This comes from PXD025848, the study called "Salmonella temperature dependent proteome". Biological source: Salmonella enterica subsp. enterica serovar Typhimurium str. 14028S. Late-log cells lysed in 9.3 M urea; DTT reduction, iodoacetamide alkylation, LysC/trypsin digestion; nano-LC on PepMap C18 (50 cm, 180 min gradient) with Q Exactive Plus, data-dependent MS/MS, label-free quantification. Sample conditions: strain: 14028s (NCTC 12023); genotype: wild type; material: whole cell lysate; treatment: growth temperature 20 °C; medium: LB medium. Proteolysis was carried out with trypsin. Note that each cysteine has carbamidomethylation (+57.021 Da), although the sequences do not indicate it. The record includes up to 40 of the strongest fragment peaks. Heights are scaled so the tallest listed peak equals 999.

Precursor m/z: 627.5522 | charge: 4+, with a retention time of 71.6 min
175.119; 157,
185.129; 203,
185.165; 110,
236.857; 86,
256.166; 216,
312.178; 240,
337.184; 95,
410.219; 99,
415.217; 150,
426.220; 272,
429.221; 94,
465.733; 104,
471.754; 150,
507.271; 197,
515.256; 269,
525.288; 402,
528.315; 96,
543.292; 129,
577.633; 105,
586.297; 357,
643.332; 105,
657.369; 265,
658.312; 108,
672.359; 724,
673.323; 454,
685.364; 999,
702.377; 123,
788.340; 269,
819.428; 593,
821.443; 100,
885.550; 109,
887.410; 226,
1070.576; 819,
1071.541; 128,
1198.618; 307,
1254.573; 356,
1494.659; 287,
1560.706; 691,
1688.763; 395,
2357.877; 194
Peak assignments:
y1+: 175.119
y2+: 312.178
y3+: 426.220
y4+: 525.288
y5+: 672.359
y6+: 819.428
y6++: 410.219
y12+: 1494.659
b5+: 515.256
b6+: 586.297
b7+: 685.364
b9++: 471.754
b10++: 507.271
b12+: 1198.618
b13++: 643.332
b13+++: 429.221
b15+: 1560.706
b16+: 1688.763
y7-NH3++: 465.733
a7+: 657.369
Best hit: RAASEAVKEAANSCDQFFVNHR - very high, 99%
PTMs: only the fixed ones
Molecular formula: C105H163N35O35S
Matched intensity: 62%
Bond coverage: 14 of 21
Precursor neutral mass: 2506.180 Da